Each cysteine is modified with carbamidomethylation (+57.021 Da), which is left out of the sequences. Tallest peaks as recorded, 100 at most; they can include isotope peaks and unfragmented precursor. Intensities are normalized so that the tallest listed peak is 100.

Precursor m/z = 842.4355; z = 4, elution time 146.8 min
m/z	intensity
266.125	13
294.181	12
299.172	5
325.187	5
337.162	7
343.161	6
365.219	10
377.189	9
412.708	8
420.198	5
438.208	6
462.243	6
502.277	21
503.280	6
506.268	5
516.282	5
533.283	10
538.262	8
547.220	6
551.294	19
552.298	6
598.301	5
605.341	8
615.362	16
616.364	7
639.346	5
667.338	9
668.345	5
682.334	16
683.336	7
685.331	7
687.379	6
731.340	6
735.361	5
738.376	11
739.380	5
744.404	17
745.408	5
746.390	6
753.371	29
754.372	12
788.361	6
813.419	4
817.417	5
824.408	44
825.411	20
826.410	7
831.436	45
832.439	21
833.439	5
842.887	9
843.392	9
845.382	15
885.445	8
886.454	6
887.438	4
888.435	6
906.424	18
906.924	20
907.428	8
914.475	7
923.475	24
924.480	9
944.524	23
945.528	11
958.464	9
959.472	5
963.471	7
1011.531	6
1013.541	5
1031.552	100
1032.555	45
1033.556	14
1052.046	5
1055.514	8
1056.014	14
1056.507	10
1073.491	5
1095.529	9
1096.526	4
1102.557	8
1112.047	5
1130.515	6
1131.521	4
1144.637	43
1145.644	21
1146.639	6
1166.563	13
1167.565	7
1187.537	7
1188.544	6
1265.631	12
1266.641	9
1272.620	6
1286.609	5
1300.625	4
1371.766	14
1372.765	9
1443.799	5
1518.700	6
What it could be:
#1 AHGATIMAAVGDAVGKMDDLAGGLISLSELHAFK - 0.99
Modifications: none; Elemental formula: C147H240N40O46S2; Mass error: +0.5 ppm; Intensity explained: 77%; Protein: Globin domain-containing protein (LOC127357144, A0A8P4KR17); Location: 73-106; Taxon: Dicentrarchus labrax; Measured neutral mass: 3365.713 Da
Peaks accounted for: y(2) (294.18) | y(3) (365.22) | y(4) (502.28) | y(5) (615.36) | y(6) (744.40) | y(7) (831.44) | y(8) (944.52) | y(9) (1031.55) | y(9)++ (516.28) | y(10) (1144.64) | y(13) (1371.77) | b(3) (266.13) | b(4) (337.16) | b(5) (438.21) | b(6) (551.29) | b(7) (682.33) | b(8) (753.37) | b(8)++ (377.19) | b(9) (824.41) | b(9)++ (412.71) | b(10) (923.48) | b(10)++ (462.24) | b(12) (1095.53) | b(13) (1166.56) | b(14) (1265.63) | b(19)++ (906.42) | b(23)++ (1055.51) | b(24)++ (1112.05) | y(7)-H2O (813.42) | y(9)-H2O (1013.54) | b(5)-H2O (420.20) | b(6)-H2O (533.28) | b(8)-H2O (735.36) | internal-AAVG (299.17) | internal-AVGD (343.16) | y(4) iso1 (503.28) | b(6) iso1 (552.30) | y(5) iso1 (616.36) | b(7) iso1 (683.34) | y(6) iso1 (745.41) | b(8) iso1 (754.37) | b(9) iso1 (825.41) | b(9) iso2 (826.41) | y(7) iso1 (832.44) | y(7) iso2 (833.44) | b(19)++ iso1 (906.92) | b(19)++ iso2 (907.43) | b(10) iso1 (924.48) | y(8) iso1 (945.53) | y(9) iso1 (1032.56) | y(9) iso2 (1033.56) | b(23)++ iso1 (1056.01) | b(23)++ iso2 (1056.51) | b(12) iso1 (1096.53) | y(10) iso1 (1145.64) | y(10) iso2 (1146.64) | b(13) iso1 (1167.57) | b(14) iso1 (1266.64) | y(13) iso1 (1372.77)

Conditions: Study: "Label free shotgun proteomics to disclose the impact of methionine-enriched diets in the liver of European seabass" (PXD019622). Source organism: Dicentrarchus labrax. Digestion enzyme: trypsin. Instrument for these spectra: Q Exactive.